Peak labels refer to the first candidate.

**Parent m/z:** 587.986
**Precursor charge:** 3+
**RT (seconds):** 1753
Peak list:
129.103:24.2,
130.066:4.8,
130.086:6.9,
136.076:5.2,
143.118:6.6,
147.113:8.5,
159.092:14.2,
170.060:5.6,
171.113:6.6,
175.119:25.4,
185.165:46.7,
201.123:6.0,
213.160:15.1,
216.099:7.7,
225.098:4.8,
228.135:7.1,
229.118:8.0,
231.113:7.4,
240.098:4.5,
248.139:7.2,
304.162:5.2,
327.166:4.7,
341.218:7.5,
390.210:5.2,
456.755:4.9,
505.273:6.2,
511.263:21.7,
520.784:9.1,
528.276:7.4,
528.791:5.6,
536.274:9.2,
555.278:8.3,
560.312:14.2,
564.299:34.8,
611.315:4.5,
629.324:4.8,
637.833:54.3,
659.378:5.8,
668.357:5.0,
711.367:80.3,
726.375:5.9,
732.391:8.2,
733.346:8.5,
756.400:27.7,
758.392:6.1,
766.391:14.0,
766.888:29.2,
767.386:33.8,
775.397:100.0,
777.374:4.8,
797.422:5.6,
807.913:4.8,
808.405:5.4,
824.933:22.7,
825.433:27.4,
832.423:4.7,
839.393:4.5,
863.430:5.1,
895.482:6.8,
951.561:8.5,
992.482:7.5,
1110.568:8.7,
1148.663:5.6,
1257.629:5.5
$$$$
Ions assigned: 175.119: y1, 304.162: y2, 756.400: y6, 456.755: y7++, 520.784: y8++, 564.299: y9++, 637.833: y10++, 711.367: y11++, 775.397: y12++, 824.933: y13++, 213.160: b2, 341.218: b3, 895.482: y7-NH3, 1110.568: y9-NH3, 1257.629: y10-NH3, 629.324: y10-NH3++, 766.391: y12-H2O++, 766.888: y12-NH3++, 185.165: a2, 216.099: int. SQ, 228.135: int. VQ, 767.386: y12-NH3++ iso1, 825.433: y13++ iso1
Candidate: IVQFFSQRPQVQER - 0.99
Modified residues: none
Molecular formula: C79H124N24O22
Monoisotopic mass: 1760.9322 Da
Share of listed intensity explained: 66%
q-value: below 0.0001
Precursor neutral mass: 1760.936 Da
Residues whose order the peaks leave open: P9-Q12

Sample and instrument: Digestion of the proteins employed trypsin. The spectra come from Q Exactive HF, and fragmentation was by HCD.